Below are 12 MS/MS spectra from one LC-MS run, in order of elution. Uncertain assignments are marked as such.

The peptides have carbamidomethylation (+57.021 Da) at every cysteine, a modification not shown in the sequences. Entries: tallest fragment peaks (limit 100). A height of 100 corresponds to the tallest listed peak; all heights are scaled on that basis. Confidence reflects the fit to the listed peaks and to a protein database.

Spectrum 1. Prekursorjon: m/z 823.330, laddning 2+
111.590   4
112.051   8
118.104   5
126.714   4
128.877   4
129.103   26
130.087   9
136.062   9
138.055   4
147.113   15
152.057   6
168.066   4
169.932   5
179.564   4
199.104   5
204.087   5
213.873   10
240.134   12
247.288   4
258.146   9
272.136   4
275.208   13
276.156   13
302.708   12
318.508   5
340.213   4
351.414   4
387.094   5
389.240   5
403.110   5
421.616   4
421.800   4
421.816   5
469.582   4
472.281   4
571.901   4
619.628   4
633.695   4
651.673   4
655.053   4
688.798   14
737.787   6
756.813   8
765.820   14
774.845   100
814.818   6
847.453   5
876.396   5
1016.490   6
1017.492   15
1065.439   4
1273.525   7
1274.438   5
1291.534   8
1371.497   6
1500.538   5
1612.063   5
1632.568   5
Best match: KETES[Phospho]DQDDEIEK [possible]; KET[Phospho]ESDQDDEIEK [unlikely]
Peak annotations (top candidate): y1-H2O (129.103); y1 (147.113); y2 (276.156); b2-H2O (240.134); y1-NH3 (130.087); b2 (258.146); p-NH3++ (814.818); y11-NH3 (1371.497); y12-NH3 (1500.538); y3 (389.240); y7 (876.396)

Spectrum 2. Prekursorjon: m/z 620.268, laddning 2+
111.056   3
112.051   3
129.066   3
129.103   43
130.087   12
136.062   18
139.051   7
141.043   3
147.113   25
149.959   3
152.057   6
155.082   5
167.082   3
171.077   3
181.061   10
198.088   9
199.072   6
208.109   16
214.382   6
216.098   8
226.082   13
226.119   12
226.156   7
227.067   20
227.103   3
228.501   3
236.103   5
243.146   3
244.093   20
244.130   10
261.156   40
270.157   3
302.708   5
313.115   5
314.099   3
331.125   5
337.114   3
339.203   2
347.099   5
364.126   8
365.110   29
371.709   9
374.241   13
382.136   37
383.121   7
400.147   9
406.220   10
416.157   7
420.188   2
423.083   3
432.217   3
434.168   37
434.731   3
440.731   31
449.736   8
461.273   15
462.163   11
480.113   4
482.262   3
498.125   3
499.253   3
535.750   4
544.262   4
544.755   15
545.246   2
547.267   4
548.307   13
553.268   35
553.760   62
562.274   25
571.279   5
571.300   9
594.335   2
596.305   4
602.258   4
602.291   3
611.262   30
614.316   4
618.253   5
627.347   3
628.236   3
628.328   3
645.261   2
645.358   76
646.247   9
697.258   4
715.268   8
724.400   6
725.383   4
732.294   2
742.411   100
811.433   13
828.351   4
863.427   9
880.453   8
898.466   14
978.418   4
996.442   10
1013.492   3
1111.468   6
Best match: QSDS[Phospho]DLIPER [probable]
Peak annotations: y6 (742.411); p-H2O++ (611.262); y7-H3PO4 (811.433); y7-H3PO4++ (406.220); y6++ (371.709); b4-H3PO4 (400.147); b2-H2O (198.088); b2 (216.098); b2-NH3 (199.072); y6-H2O (724.400); y9 (1111.468); b3-H2O (313.115); p-H3PO4++ (571.279); b3 (331.125); b4-H2O (480.113); y6-NH3 (725.383); b3-NH3 (314.099); b4 (498.125); y9-H3PO4 (1013.492)

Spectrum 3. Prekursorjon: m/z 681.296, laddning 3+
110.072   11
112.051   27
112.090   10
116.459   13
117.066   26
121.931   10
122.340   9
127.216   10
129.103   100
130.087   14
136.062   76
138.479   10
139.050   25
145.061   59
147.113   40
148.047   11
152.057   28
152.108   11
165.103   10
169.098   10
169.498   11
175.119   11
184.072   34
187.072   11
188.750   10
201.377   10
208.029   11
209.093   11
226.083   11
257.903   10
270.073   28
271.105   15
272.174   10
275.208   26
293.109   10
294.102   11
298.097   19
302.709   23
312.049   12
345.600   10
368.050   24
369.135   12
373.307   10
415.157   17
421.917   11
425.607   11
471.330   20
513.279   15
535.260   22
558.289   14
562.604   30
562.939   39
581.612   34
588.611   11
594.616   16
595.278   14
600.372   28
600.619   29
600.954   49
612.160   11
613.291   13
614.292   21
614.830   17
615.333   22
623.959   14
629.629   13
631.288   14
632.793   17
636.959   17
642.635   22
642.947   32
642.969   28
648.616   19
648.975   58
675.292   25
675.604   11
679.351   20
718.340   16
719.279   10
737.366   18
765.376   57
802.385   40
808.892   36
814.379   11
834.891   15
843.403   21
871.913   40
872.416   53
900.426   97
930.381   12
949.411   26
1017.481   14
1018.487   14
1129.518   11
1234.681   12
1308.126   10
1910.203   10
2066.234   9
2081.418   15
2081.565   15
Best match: GSGGS[Phospho]SGDELREDDEPVKK [confident]
Peak annotations: y1-H2O (129.103); y17-H3PO4++ (900.426); b2 (145.061); y13++ (765.376); y16-H3PO4++ isotope (872.416); y1 (147.113); y16-H3PO4++ (871.913); y14++ (808.892); b3-H2O (184.072); y5 (600.372); y2 (275.208); a2 (117.066); y17++ (949.411); p-H2O+++ (675.292); y10++ isotope (615.333); y15-H3PO4++ (843.403); y4 (471.330); y11++ (679.351); y10++ (614.830); b6-H3PO4 (415.157); y1-NH3 (130.087); y9++ (558.289)

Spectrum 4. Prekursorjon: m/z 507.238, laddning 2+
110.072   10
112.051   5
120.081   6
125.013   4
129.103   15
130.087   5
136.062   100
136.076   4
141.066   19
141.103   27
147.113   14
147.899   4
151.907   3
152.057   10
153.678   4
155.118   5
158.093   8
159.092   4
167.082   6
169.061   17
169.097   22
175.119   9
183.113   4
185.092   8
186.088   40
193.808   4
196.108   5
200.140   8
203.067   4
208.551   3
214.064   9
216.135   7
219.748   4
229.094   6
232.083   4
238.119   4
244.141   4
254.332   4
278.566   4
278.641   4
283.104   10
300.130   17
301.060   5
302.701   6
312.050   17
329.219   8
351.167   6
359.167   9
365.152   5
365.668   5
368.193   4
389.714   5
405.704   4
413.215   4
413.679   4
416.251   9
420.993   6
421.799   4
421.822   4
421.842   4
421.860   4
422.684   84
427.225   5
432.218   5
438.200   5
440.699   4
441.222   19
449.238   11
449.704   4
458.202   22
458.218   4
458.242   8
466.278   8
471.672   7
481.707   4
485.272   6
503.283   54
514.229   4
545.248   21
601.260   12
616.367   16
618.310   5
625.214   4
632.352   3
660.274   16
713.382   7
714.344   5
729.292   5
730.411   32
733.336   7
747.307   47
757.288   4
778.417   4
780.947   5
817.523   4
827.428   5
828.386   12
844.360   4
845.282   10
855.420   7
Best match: ANNLSSLS[Phospho]K [probable]; ANNLSS[Phospho]LSK [unlikely]
Peak annotations (top candidate): y5-H3PO4 (503.283); b2 (186.088); y7-H3PO4 (730.411); b3 (300.130); b2-NH3 (169.061); y6-H3PO4 (616.367); y1-H2O (129.103); y1 (147.113); y5 (601.260); y7 (828.386); b3-NH3 (283.104); y4-H3PO4 (416.251); y3-H3PO4 (329.219); a2 (158.093); y2-H3PO4 (216.135); y6 (714.344); y1-NH3 (130.087); b4 (413.215); y4 (514.229)

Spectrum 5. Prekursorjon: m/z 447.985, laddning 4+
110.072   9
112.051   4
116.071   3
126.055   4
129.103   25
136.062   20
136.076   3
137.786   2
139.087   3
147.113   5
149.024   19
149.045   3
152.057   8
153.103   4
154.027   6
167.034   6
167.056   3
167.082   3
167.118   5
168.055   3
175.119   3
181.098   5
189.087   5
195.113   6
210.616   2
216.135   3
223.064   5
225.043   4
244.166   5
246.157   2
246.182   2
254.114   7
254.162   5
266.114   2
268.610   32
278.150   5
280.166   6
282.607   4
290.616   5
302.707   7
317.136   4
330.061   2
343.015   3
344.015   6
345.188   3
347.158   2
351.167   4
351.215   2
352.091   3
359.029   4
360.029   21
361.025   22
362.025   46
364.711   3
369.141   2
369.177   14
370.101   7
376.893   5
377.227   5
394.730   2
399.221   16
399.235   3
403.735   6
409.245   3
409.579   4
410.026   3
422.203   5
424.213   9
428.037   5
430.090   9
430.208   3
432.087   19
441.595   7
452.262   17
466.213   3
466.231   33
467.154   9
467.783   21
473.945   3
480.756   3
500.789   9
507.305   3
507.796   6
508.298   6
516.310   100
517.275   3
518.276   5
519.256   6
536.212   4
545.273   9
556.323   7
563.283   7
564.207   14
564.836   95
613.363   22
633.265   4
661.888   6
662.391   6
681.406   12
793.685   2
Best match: STT[Phospho]PPPPPPRPPSRPK [probable]; S[Phospho]TTPPPPPPRPPSRPK [unlikely]
Peak annotations (top candidate): y9++ (516.310); y10++ (564.836); b5-H3PO4 (466.231); y1-H2O (129.103); y11++ (613.363); y8++ (467.783); b4-H3PO4 (369.177); b5 (564.207); y6 (681.406); b4 (467.154); b6-H3PO4 (563.283); y12+++ (441.595); y10-NH3++ (556.323); b3 (370.101); y9-NH3++ isotope (508.298); y9-NH3++ (507.796); y12++ isotope (662.391); y12++ (661.888); internal-PP (195.113); b2 (189.087); internal-PP-CO (167.118); y10+++ isotope (377.227); y10+++ (376.893); y2 (244.166); y1 (147.113); internal-PR (254.162); a5 (536.212); y11+++ isotope (409.579); y11+++ (409.245); b3-H2O (352.091); y13+++ (473.945); y9-H2O++ (507.305); internal-PPR (351.215)

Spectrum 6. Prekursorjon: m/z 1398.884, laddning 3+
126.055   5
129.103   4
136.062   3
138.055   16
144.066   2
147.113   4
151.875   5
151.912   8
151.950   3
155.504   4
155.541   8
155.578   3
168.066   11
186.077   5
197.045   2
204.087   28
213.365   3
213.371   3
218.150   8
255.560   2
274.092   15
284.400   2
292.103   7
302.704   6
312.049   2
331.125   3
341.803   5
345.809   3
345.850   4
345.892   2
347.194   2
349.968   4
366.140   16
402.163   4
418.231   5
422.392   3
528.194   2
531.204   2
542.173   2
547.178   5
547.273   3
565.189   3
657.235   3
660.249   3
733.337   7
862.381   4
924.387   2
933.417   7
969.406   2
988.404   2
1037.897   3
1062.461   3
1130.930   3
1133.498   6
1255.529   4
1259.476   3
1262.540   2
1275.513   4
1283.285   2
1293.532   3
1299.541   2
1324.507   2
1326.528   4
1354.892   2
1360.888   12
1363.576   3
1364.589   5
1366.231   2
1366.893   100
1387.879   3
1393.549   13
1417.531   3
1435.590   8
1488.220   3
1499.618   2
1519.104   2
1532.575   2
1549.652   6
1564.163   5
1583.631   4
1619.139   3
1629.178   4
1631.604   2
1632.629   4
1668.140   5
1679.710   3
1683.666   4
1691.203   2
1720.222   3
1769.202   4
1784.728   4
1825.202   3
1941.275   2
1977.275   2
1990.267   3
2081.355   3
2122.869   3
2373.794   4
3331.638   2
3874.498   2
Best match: SDQAEEGGSEKEGSS[Phospho]EKEEGEQEEGETEAEAEGEEAEAK [unlikely]; SDQAEEGGSEKEGS[Phospho]SEKEEGEQEEGETEAEAEGEEAEAK [unlikely]; SDQAEEGGS[Phospho]EKEGSSEKEEGEQEEGETEAEAEGEEAEAK [unlikely]
Peak annotations (top candidate): y25-H2O++ (1393.549); y2 (218.150); y7 (733.337); y9 (933.417); y15 (1549.652); y11 (1133.498); y13 isotope (1364.589); y4 (418.231); y1 (147.113); b4 (402.163); y1-H2O (129.103); y8 (862.381); b3 (331.125); y5 (547.273); y13 (1363.576); y10 (1062.461); b6 (660.249); y12 (1262.540); b30++ (1631.604); b19-H3PO4++ (988.404); y3 (347.194); b5 (531.204); p-H3PO4+++ (1366.231)

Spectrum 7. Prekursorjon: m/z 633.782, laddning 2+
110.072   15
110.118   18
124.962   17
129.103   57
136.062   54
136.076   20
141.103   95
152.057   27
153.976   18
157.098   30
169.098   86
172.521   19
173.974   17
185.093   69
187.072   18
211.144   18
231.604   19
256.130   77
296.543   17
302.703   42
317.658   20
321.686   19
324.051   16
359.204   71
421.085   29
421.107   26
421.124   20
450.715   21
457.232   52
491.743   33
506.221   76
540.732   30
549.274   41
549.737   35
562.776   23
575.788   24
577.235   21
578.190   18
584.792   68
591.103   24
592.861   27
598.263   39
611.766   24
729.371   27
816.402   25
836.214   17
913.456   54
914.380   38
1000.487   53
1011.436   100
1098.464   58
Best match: APSPSGLMS[Phospho]PSR [confident]
Peak annotations: y9 (1011.436); a2 (141.103); b2 (169.098); b3 (256.130); y9++ (506.221); y3 (359.204); internal-PS (185.093); p-H3PO4++ (584.792); y10 (1098.464); y9-H3PO4 (913.456); y10-H3PO4 (1000.487); y9-H3PO4++ (457.232); y11-H3PO4++ (549.274); y11++ (598.263); y8 (914.380); y10++ (549.737); y10-H2O++ (540.732); internal-PS-CO (157.098); y7-H3PO4 (729.371); y8-H3PO4 (816.402)

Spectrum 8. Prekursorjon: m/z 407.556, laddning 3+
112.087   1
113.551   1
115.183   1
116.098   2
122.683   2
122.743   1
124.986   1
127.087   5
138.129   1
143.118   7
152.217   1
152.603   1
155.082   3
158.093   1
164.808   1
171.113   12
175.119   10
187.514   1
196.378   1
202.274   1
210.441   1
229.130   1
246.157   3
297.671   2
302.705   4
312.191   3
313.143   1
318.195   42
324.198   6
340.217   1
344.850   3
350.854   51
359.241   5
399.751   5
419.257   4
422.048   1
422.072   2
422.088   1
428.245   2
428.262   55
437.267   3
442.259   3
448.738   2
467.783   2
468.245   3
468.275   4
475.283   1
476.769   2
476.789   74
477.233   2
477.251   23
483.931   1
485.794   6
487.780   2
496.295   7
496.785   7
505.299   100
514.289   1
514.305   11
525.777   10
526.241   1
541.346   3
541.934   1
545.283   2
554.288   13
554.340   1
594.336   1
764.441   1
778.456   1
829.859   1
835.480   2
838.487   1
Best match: LGPGTRLS[Phospho]LAR [probable]; LGPGT[Phospho]RLSLAR [unlikely]
Peak annotations (top candidate): y10-H3PO4++ (505.299); y9-H3PO4++ (476.789); y4-H3PO4 (428.262); y9+++ (350.854); y8++ (477.251); y10++ (554.288); b2 (171.113); y1 (175.119); y9++ (525.777); a2 (143.118); y7-H3PO4++ (399.751); internal-GP-CO (127.087); y3 (359.241); y2 (246.157); y5-H3PO4 (541.346); internal-GP (155.082); y8-H2O++ (468.245); y7++ (448.738); y10-H2O++ (545.283); y2-NH3 (229.130); b8-H3PO4 (764.441); y4 (526.241); y1-NH3 (158.093); imm R-NH3 (112.087)

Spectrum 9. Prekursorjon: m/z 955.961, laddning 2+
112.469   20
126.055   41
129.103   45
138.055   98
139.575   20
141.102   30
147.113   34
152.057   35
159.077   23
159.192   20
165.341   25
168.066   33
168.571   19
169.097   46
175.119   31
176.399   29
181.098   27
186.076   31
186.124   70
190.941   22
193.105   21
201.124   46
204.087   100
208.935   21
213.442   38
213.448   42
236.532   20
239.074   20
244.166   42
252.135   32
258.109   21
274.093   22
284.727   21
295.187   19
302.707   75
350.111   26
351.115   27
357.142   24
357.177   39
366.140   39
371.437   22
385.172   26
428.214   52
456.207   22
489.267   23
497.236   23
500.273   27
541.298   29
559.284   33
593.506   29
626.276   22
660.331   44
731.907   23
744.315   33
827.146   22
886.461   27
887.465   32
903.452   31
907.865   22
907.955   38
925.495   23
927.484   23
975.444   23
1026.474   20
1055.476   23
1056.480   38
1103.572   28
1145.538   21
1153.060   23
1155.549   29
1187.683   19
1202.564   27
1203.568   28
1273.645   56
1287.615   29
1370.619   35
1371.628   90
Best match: VEQALSEVASS[Phospho]LQSSAPK [possible]; VEQALSEVAS[Phospho]SLQSSAPK [unlikely]; VEQALSEVASSLQSS[Phospho]APK [unlikely]; VEQALSEVASSLQS[Phospho]SAPK [unlikely]
Peak annotations (top candidate): b4 (428.214); a2 (201.124); y1-H2O (129.103); y2 (244.166); b3 (357.177); y13 (1370.619); y1 (147.113); b5 (541.298); y9-H3PO4 (886.461); y10 (1055.476); b9 (927.484); y5 (489.267)

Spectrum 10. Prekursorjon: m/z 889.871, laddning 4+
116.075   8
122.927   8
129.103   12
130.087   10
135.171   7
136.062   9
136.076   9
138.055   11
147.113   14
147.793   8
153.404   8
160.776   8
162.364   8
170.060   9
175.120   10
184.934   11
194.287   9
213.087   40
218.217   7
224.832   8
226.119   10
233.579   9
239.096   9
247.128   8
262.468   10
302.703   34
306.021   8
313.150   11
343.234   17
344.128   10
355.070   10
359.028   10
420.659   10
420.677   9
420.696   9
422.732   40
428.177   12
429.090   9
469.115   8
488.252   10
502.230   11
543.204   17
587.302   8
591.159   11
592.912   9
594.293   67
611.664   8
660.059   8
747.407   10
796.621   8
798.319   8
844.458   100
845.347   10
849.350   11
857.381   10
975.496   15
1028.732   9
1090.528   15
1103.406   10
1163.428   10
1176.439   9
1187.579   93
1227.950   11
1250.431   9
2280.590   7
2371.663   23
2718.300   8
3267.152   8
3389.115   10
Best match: GAPSQDDESGGIEDS[Phospho]PDRGACSTPDMPQFEPVK [possible]; GAPSQDDES[Phospho]GGIEDSPDRGACSTPDMPQFEPVK [unlikely]; GAPSQDDESGGIEDSPDRGACST[Phospho]PDMPQFEPVK [unlikely]; GAPSQDDESGGIEDSPDRGACS[Phospho]TPDMPQFEPVK [unlikely]
Peak annotations (top candidate): y7 (844.458); y10 (1187.579); y10++ (594.293); internal-PD (213.087); y7++ (422.732); y3 (343.234); internal-PSQDD (543.204); y8 (975.496); y9 (1090.528); y1 (147.113); y1-H2O (129.103); internal-PSQD (428.177); internal-PQFE (502.230); b4 (313.150); y6 (747.407); y8++ (488.252); b3 (226.119); internal-PDM (344.128); y1-NH3 (130.087); b23-H2O++ (1176.439)

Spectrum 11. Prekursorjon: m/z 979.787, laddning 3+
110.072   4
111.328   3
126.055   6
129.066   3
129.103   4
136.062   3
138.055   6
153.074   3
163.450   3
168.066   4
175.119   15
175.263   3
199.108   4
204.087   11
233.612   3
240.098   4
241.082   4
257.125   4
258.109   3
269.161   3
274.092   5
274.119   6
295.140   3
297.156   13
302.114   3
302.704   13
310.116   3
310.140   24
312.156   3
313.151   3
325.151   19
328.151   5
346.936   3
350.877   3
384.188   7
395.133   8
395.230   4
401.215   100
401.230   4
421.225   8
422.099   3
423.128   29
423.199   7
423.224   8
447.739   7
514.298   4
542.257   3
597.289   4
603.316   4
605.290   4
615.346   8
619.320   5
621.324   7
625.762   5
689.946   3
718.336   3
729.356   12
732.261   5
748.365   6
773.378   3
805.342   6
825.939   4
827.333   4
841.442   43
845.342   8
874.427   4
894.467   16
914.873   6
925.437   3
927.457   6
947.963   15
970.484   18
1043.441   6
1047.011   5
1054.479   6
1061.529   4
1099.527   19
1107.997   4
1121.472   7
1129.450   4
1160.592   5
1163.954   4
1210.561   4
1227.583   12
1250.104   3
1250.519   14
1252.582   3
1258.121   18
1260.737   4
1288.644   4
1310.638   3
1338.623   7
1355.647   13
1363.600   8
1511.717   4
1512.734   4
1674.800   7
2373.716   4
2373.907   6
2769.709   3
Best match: SS[Phospho]PAPPDLPTPGSAAGVQQEEPETIPER [probable]; S[Phospho]SPAPPDLPTPGSAAGVQQEEPETIPER [unlikely]
Peak annotations (top candidate): y3 (401.215); y7 (841.442); b4 (423.128); internal-PPD (310.140); y9 (1099.527); b4-H3PO4 (325.151); y24++ (1258.121); y8 (970.484); y1 (175.119); y18++ (947.963); y11 (1355.647); y10 (1227.583); y5 (615.346); b8 (845.342); a4 (395.133); internal-PPDL (423.224); y7++ (421.225); y3-NH3 (384.188); internal-PPDLPT (621.324); y11-NH3 (1338.623); b10 (1043.441); y20++ (1047.011); internal-PET (328.151); b7 (732.261); y10-H2O++ (605.290); b8-H2O (827.333); internal-QQ (257.125); internal-PT (199.108); internal-QE-H2O (240.098); y10-NH3 (1210.561); y4 (514.298); internal-PGSA (313.151); internal-AG (129.066); internal-QE (258.109)

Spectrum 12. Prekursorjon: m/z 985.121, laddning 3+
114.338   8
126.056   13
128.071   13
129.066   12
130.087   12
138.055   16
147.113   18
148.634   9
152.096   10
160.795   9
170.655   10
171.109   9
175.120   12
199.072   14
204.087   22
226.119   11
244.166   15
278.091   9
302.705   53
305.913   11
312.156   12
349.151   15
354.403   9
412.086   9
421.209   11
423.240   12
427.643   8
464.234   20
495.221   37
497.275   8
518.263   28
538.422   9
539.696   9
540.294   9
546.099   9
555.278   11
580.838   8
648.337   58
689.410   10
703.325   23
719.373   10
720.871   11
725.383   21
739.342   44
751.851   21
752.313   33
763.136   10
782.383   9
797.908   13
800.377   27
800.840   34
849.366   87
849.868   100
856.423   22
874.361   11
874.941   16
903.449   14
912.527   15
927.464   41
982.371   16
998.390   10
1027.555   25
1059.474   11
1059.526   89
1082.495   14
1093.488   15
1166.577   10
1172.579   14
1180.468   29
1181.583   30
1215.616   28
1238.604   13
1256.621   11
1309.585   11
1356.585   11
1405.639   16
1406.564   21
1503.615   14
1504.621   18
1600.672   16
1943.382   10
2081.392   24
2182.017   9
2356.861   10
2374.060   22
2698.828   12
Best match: APQSLEVMAIESPPPPEPTPADCQS[Phospho]PK [probable]
Peak annotations: y15++ isotope (849.868); y15++ (849.366); b9 (927.464); y14++ (800.840); y13++ (752.313); y10 (1180.468); internal-PPPPE (518.263); y15-H3PO4++ (800.377); y13-H3PO4++ (703.325); b8 (856.423); b7 (725.383); y14-H3PO4++ (751.851); y12 (1406.564); y1 (147.113); y13 isotope (1504.621); y8 (982.371); y14 (1600.672); y13-H3PO4 (1405.639); y2 (244.166); y10-H3PO4 (1082.495); y13 (1503.615); b12-H2O (1238.604); y1-NH3 (130.087); internal-PQSLE (555.278); internal-PPPE (421.209); b12 (1256.621); b5 (497.275)

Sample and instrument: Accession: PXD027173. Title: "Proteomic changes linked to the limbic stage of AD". This one is from Homo sapiens. Sample details: material: brain tissue, hippocampal formation; clinical group: Alzheimer's disease (Braak stage III-IV); extract: Fe(III)-IMAC phosphopeptide enrichment. Protease: trypsin. Precursors were fragmented using HCD; instrument: Q Exactive HF.